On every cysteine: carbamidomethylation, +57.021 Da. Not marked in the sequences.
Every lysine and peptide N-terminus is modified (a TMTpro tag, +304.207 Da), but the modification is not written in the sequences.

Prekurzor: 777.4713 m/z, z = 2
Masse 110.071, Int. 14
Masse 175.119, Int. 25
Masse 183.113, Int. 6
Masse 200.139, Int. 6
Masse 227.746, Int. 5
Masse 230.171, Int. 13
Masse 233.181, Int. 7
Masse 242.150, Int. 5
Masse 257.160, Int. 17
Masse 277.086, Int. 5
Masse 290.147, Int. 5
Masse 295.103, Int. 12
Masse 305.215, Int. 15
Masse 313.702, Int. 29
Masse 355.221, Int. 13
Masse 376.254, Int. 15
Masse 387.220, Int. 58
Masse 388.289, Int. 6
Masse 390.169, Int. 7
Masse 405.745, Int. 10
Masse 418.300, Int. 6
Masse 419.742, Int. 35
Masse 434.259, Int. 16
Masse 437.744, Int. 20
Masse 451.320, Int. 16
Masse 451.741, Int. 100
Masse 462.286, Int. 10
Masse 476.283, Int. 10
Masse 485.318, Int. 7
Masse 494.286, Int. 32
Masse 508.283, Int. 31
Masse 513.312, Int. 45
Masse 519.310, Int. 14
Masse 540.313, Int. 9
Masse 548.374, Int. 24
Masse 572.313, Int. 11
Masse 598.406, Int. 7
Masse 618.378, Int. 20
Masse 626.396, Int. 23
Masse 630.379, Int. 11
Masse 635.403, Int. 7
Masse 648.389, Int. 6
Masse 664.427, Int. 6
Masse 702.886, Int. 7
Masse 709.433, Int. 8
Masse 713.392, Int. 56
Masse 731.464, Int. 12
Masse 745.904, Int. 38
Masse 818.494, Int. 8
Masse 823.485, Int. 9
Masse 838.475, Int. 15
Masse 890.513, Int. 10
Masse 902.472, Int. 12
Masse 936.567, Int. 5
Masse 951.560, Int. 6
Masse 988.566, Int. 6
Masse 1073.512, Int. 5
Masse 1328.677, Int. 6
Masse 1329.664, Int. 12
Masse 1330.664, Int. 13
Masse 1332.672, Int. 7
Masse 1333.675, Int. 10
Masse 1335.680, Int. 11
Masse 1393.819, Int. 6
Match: DVVLSTSPK 90%
PTMs: only the fixed ones; Precursor error: -2.6 ppm; Cleavages seen: 7 of 8; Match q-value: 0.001; Protein match: Ubiquitin carboxyl-terminal hydrolase 36 (USP36, Q9P275); Taxon: Homo sapiens
Assigned peaks: 305.215 (whole tag) | 451.320 (y1) | 519.310 (b2) | 548.374 (y2) | 618.378 (b3) | 635.403 (y3) | 731.464 (b4) | 818.494 (b5) | 823.485 (y5) | 936.567 (y6) | 988.566 (b7-18)

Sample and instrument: The sample was taken from Homo sapiens. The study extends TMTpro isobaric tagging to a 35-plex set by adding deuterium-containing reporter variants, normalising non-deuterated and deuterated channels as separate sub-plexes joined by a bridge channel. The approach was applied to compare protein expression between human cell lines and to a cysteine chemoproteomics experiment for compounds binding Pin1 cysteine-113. Digestion of the proteins employed trypsin. Peptides were fragmented with HCD.